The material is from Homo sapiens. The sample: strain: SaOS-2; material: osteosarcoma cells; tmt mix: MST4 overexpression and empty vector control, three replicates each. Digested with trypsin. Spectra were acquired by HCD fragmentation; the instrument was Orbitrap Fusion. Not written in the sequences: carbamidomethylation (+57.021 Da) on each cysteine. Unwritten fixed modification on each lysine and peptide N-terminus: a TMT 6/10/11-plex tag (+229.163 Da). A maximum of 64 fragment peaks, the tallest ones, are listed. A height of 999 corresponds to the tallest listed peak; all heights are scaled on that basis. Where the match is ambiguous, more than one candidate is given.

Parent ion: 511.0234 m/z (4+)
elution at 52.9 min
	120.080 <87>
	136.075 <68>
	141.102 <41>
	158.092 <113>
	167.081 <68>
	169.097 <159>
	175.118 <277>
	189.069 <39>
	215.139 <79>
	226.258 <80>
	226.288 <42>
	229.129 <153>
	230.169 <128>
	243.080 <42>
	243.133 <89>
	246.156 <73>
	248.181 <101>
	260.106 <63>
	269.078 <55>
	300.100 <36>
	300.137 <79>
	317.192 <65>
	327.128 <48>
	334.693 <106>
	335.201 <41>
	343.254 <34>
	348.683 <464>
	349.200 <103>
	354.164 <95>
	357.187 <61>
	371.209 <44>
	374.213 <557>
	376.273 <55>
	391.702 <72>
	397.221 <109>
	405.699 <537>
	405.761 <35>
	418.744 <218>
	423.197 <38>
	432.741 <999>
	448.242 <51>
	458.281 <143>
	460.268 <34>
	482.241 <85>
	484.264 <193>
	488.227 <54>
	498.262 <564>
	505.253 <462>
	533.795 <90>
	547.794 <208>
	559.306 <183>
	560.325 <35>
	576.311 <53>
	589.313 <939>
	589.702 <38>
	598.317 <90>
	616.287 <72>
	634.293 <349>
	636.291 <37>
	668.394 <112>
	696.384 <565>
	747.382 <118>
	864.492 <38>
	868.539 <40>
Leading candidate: LDTHPAMVTVLEMGAAR
Confidence: 99%
Could also be: none in contention
Mods: only the fixed ones
Molecular formula: C85[13C]4H150N23[15N]O26S2
Protein match: Heat shock protein 75 kDa, mitochondrial (TRAP1, Q12931)
Residues: 603-619
Protein's organism: Homo sapiens
Peak assignments:
141.102 → int(PA-28)
158.092 → y(1)-17
169.097 → int(PA)
175.118 → y(1)
189.069 → int(MG)
215.139 → int(LE-28)
229.129 → y(2)-17
230.169 → cleaved tag
243.133 → int(LE)
246.156 → y(2)
260.106 → int(MGA)
300.137 → int(PAM)
317.192 → y(3)
343.254 → b(1)
357.187 → y(4)-17
374.213 → y(4)
397.221 → b(5)(2+)
432.741 → b(6)(2+)
458.281 → b(2)
488.227 → y(5)-17
498.262 → b(7)(2+)
505.253 → y(5)
547.794 → b(8)(2+)
589.313 → y(11)(2+)
598.317 → b(9)(2+)
616.287 → y(6)-18
634.293 → y(6)
668.394 → a(4)
696.384 → b(4)
747.382 → y(7)